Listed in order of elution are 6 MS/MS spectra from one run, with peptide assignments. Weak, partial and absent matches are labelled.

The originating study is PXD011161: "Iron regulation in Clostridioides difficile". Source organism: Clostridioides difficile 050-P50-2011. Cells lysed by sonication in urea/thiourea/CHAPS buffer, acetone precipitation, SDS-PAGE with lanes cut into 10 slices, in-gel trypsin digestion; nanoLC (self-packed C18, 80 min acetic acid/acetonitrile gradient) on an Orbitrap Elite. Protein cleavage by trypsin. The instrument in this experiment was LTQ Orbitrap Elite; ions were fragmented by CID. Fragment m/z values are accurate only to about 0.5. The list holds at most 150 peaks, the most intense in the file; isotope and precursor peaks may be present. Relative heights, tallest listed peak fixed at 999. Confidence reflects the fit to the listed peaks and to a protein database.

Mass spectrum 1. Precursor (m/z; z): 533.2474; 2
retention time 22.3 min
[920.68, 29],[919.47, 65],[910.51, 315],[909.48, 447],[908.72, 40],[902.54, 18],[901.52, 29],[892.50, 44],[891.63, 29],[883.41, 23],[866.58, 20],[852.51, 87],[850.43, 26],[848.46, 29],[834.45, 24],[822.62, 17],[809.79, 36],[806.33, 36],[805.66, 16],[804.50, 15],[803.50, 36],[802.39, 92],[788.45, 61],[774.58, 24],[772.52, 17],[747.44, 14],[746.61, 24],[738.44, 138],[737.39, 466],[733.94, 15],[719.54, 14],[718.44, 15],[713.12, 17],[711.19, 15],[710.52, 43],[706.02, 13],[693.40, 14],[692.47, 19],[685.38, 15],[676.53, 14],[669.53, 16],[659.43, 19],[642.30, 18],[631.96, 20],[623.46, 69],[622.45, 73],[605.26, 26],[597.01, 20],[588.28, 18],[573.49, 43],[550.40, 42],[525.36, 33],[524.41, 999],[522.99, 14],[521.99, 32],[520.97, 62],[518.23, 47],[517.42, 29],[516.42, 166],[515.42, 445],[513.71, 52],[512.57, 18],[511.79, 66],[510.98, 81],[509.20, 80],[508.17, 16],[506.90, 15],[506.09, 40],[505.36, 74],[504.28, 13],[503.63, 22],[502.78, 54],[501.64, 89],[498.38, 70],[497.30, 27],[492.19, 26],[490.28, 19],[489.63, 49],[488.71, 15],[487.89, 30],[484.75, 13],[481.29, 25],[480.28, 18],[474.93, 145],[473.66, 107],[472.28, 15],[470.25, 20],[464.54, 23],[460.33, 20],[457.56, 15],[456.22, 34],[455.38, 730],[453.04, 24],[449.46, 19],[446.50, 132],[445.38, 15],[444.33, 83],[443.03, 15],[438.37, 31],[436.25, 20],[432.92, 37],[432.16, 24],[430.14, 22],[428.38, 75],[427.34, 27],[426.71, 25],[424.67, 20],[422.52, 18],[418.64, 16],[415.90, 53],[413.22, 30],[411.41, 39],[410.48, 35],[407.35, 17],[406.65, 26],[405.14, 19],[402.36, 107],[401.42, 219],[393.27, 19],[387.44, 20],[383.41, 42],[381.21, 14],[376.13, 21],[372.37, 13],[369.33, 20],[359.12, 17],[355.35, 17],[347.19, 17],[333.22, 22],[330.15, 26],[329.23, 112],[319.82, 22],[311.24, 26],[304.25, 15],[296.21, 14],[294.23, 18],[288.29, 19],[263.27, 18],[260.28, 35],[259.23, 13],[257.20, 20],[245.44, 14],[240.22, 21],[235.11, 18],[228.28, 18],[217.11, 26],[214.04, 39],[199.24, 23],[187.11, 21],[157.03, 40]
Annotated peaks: 260.28 (y2) | 622.45 (y5) | 737.39 (y6) | 852.51 (y7) | 909.48 (y8) | 455.38 (y8^2) | 329.23 (b4) | 444.33 (b5) | 806.33 (b8) | 919.47 (b9) | 834.45 (y7-18) | 892.50 (y8-17) | 446.50 (y8-18^2) | 311.24 (b4-18) | 788.45 (b8-18) | 901.52 (b9-18) | 524.41 (parent-18^2) | 445.38 (b5 M+1) | 738.44 (y6 M+1) | 902.54 (b9-18 M+1) | 910.51 (y8 M+1)
Match: GVGDN(deam)SQM(ox)IK, probability 0.90; else GVGDNSQ(deam)M(ox)IK, probability 0.05
Same sequence; the site is what is uncertain.
Elemental formula: C42H72N12O18S
Observed mass: 1064.480 Da

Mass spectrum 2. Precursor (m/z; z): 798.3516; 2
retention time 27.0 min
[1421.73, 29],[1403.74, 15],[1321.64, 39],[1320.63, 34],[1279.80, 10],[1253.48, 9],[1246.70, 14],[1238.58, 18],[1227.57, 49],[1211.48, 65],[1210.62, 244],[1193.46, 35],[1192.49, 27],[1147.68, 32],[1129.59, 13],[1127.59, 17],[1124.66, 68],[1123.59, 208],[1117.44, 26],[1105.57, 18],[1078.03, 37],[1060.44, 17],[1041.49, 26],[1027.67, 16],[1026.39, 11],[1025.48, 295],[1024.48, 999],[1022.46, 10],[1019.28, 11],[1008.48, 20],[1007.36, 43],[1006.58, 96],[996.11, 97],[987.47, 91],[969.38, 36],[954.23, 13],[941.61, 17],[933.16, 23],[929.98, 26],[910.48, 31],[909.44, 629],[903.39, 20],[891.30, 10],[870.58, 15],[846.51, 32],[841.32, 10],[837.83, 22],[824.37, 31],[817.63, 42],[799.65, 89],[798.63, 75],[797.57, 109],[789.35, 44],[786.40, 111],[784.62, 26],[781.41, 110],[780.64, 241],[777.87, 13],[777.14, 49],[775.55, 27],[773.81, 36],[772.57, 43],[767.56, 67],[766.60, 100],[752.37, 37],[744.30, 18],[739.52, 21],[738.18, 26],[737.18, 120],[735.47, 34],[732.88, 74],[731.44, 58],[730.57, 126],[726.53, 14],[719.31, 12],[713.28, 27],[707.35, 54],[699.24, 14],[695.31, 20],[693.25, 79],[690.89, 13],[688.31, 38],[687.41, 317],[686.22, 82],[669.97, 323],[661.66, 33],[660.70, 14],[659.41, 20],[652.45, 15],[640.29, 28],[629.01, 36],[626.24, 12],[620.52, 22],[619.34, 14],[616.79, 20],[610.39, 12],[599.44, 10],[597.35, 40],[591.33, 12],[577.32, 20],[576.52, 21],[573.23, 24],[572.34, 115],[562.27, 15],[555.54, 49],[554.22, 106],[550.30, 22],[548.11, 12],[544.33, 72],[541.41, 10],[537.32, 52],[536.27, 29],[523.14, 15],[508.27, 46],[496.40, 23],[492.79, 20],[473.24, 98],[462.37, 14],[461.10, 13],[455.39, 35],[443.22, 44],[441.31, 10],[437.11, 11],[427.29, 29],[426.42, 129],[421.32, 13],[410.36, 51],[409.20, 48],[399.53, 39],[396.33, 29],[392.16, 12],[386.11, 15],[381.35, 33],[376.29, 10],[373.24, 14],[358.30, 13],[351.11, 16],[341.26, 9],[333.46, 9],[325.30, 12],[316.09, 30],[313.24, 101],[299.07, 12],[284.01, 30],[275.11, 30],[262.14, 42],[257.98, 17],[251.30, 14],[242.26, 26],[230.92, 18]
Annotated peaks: 262.14 (y2) | 909.44 (y8) | 1024.48 (y9) | 1123.59 (y10) | 1210.62 (y11) | 669.97 (y12^2) | 473.24 (b5) | 572.34 (b6) | 687.41 (b7) | 987.47 (b10) | 1421.73 (b14) | 1192.49 (y11-18) | 1320.63 (y12-18) | 1321.64 (y12-17) | 554.22 (b6-18) | 1117.44 (b11-17) | 544.33 (a6) | 659.41 (a7) | 573.23 (b6 M+1) | 688.31 (b7 M+1) | 910.48 (y8 M+1) | 1025.48 (y9 M+1) | 1124.66 (y10 M+1) | 1211.48 (y11 M+1)
Match: SGIQSVDN(deam)GQM(ox)EASR, probability 0.90; else SGIQSVDNGQ(deam)M(ox)EASR, probability 0.05
Same sequence; the site is what is uncertain.
Elemental formula: C61H102N20O28S
Species: Clostridioides difficile
Observed mass: 1594.689 Da

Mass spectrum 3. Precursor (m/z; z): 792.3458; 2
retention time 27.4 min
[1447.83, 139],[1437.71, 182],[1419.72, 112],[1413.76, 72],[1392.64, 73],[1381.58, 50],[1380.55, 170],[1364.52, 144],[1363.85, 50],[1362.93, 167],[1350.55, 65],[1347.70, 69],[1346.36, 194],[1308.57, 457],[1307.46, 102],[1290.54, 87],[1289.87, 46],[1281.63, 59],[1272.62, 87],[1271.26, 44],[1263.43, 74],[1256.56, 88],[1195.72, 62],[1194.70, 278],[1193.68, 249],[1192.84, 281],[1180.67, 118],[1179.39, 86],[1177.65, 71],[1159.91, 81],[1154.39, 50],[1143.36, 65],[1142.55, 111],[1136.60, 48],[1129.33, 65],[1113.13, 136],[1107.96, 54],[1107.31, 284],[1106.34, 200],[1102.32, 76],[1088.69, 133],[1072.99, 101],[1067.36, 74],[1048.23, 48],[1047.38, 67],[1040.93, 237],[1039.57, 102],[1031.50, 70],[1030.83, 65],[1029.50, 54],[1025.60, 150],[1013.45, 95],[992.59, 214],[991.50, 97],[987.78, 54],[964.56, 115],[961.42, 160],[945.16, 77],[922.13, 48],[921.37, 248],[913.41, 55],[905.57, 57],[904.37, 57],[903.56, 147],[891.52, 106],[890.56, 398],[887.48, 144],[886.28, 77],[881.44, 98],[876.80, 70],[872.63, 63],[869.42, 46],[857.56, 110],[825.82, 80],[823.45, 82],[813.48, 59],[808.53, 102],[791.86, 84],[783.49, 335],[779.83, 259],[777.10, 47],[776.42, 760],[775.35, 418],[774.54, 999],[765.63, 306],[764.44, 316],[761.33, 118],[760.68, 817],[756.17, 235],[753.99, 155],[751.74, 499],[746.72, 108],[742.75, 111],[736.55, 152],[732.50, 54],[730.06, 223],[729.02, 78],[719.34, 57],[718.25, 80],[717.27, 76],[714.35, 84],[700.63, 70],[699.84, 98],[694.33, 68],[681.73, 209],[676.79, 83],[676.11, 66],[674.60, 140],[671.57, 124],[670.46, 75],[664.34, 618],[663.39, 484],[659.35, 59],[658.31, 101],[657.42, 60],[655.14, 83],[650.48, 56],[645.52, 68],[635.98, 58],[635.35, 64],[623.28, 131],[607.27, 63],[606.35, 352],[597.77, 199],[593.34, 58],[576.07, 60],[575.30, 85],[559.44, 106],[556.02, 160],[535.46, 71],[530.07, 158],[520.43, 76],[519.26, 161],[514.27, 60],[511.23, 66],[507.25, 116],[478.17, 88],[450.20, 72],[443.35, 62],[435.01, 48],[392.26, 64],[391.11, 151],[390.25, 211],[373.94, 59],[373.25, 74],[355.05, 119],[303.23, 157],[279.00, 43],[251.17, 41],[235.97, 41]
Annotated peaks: 303.23 (y3) | 390.25 (y4) | 519.26 (y5) | 606.35 (y6) | 663.39 (y7) | 776.42 (y8) | 890.56 (y9) | 991.50 (y10) | 478.17 (b4) | 593.34 (b5) | 694.33 (b6) | 921.37 (b8) | 1281.63 (b12) | 1380.55 (b13) | 1437.71 (b14) | 575.30 (b5-18) | 961.42 (b9-17) | 1047.38 (b10-18) | 1263.43 (b12-18) | 450.20 (a4) | 783.49 (parent-18^2) | 607.27 (y6 M+1) | 891.52 (y9 M+1) | 1048.23 (b10-18 M+1) | 1381.58 (b13 M+1)
Match: M(ox)ENSN(deam)TNLGSESVGK, probability 0.50; else M(ox)ENSNTN(deam)LGSESVGK, probability 0.45
Same sequence; the site is what is uncertain.
Observed mass: 1582.677 Da

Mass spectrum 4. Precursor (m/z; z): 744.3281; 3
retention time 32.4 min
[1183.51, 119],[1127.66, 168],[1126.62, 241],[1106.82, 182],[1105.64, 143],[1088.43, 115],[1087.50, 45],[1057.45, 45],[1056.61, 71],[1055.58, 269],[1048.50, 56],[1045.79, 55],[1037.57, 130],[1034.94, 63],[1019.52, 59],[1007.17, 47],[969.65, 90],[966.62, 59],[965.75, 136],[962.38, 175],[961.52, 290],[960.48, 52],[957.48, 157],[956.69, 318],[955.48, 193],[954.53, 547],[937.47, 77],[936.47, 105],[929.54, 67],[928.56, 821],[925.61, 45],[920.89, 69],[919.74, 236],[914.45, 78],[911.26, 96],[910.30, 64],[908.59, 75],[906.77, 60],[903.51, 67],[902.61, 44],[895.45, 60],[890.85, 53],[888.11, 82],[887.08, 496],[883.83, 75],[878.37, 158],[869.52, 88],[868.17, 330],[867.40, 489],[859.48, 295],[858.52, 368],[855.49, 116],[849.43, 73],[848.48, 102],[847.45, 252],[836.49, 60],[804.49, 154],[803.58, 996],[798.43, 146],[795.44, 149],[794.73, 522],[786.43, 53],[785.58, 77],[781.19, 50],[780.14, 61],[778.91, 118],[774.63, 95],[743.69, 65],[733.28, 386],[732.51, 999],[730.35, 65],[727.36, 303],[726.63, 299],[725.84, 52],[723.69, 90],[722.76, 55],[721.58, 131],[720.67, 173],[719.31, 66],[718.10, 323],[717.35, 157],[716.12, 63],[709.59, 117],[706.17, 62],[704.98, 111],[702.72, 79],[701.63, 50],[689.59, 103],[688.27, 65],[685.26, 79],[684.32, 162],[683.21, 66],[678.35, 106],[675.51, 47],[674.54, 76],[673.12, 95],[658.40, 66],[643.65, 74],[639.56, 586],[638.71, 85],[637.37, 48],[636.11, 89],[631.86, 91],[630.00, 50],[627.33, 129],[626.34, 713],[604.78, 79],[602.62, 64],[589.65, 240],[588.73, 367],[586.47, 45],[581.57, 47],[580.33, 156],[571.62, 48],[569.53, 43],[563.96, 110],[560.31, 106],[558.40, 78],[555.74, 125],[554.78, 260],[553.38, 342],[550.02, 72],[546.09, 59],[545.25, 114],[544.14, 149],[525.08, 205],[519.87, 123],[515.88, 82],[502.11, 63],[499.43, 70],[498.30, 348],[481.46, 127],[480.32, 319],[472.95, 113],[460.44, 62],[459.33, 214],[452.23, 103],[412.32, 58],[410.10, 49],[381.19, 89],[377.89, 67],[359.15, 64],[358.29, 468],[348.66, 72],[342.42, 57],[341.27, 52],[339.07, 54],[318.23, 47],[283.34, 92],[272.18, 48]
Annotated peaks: 358.29 (y3) | 459.33 (y4) | 560.31 (y5) | 732.51 (y7) | 847.45 (y8) | 961.52 (y9) | 1048.50 (y10) | 1105.64 (y11) | 553.38 (y11^2) | 588.73 (y12^2) | 639.56 (y13^2) | 717.35 (y15^2) | 803.58 (y17^2) | 867.40 (y18^2) | 965.75 (y20^2) | 498.30 (b5) | 626.34 (b6) | 798.43 (b8) | 855.49 (b9) | 954.53 (b10) | 1055.58 (b11) | 1126.62 (b12) | 563.96 (b12^2) | 636.11 (b14^2) | 778.91 (b17^2) | 887.08 (b19^2) | 341.27 (y3-17) | 658.40 (y6-17) | 381.19 (b4-18) | 480.32 (b5-18) | 936.47 (b10-18) | 1037.57 (b11-18) | 928.56 (b20-18^2) | 359.15 (y3 M+1) | 460.44 (y4 M+1) | 481.46 (b5-18 M+1) | 499.43 (b5 M+1) | 627.33 (b6 M+1) | 848.48 (y8 M+1) | 955.48 (b10 M+1) | 962.38 (y9 M+1) | 1056.61 (b11 M+1) | 1127.66 (b12 M+1)
Match: EGDPVQGDGVTAGSNN(deam)GDTTPNK, probability 0.95
Elemental formula: C88H139N27O41
Observed mass: 2229.962 Da

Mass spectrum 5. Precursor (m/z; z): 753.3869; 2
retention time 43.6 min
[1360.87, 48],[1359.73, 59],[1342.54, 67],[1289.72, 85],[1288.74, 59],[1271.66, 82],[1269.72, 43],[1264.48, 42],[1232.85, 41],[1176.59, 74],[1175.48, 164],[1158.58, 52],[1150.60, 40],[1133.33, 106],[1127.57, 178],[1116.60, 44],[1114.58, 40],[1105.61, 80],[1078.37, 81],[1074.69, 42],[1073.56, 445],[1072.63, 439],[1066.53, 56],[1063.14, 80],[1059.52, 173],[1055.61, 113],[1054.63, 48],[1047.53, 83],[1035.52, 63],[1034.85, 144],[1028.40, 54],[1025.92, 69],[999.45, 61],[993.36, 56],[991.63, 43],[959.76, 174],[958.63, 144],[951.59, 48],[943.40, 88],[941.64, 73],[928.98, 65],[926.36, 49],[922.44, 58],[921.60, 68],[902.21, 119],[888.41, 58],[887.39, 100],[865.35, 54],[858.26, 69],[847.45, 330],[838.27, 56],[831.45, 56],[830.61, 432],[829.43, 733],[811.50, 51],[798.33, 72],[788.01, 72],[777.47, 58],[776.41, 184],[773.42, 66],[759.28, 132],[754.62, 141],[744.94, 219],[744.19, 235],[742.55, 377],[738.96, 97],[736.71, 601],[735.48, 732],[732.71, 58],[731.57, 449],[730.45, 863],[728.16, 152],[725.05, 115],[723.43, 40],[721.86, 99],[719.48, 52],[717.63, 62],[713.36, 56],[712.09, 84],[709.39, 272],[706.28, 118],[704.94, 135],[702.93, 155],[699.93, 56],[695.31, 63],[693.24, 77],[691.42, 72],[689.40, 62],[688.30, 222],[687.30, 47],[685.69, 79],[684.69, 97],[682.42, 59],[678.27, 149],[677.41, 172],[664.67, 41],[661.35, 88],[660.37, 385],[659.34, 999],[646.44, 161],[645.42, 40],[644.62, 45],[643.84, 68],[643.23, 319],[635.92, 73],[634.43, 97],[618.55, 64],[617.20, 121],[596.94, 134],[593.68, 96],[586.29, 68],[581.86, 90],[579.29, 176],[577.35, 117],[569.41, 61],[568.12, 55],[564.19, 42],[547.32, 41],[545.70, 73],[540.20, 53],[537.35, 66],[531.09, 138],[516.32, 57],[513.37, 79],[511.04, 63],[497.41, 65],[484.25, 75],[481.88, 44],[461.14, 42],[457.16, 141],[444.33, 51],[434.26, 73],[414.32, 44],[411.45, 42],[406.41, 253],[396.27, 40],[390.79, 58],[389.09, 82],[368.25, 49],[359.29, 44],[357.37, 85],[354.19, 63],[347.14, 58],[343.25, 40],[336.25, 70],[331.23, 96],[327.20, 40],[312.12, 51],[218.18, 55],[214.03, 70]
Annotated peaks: 218.18 (y2) | 331.23 (y3) | 659.34 (y6) | 730.45 (y7) | 829.43 (y8) | 958.63 (y9) | 1072.63 (y10) | 643.23 (y12^2) | 725.05 (y13^2) | 434.26 (b4) | 677.41 (b6) | 776.41 (b7) | 847.45 (b8) | 1175.48 (b11) | 1288.74 (b12) | 1359.73 (b13) | 1054.63 (y10-18) | 1055.61 (y10-17) | 531.09 (b5-17) | 759.28 (b7-17) | 943.40 (b9-18) | 1059.52 (b10-17) | 1158.58 (b11-17) | 1271.66 (b12-17) | 660.37 (y6 M+1) | 731.57 (y7 M+1) | 777.47 (b7 M+1) | 830.61 (y8 M+1) | 1176.59 (b11 M+1) | 1360.87 (b13 M+1)
Match: GYNVNEVANN(deam)VIAK, probability 0.90; else GYNVNEVAN(deam)NVIAK, probability 0.05
Same sequence; the site is what is uncertain.
Elemental formula: C65H104N18O23
Species: Clostridioides difficile
Observed mass: 1504.759 Da

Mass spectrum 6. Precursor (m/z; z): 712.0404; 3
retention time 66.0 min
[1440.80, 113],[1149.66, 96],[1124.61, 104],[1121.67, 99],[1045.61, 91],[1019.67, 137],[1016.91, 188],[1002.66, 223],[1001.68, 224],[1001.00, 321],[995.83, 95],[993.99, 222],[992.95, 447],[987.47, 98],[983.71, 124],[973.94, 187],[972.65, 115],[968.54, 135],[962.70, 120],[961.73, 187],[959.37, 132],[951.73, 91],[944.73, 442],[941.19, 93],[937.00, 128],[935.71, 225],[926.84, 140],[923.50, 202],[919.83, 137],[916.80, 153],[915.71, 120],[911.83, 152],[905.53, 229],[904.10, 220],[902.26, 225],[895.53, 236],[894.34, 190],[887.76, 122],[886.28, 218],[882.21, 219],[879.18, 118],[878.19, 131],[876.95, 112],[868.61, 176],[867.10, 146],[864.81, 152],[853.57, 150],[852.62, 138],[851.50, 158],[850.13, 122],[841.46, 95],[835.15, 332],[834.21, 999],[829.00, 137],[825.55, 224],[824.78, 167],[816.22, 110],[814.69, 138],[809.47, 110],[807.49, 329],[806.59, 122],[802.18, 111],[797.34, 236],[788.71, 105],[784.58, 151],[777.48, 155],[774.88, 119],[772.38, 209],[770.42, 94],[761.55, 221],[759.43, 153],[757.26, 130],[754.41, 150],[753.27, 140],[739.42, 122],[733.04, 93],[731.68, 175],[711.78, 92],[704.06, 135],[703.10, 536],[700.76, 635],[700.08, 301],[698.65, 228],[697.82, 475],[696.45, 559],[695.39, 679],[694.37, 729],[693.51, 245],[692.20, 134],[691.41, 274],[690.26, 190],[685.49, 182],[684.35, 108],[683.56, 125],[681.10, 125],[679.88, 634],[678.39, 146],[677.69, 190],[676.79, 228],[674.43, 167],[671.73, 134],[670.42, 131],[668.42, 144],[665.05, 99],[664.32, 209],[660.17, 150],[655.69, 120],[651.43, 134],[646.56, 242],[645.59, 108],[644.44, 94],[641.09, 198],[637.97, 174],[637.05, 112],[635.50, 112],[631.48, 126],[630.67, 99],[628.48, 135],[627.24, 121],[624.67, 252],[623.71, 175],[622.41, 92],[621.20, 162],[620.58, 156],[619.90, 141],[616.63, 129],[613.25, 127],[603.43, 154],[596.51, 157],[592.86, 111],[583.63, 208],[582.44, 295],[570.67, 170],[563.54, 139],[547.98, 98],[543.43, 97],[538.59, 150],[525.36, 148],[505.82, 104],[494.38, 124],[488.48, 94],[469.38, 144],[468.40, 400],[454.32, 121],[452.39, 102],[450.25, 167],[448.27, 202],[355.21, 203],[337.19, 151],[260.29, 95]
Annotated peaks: none made
Match: no reliable match
Observed mass: 2133.099 Da